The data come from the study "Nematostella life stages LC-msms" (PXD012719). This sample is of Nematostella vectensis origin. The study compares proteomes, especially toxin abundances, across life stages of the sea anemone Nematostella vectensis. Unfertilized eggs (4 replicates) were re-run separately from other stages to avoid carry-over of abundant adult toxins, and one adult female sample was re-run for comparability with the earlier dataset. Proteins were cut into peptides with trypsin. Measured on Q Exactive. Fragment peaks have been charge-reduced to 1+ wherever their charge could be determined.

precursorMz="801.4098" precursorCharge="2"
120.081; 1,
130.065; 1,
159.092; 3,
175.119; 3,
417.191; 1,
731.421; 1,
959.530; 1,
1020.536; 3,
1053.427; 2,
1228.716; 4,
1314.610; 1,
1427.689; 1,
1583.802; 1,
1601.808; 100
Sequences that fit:
1. C[Pyro-carbamidomethyl]TELRVESVWALR (confidence 0.40)
Peaks accounted for: 175.119 y(1) | 731.421 y(6) | 959.530 y(8) | 1228.716 y(10) | 1314.610 b(11) | 1427.689 b(12) | 1601.808 prec | 159.092 imm. W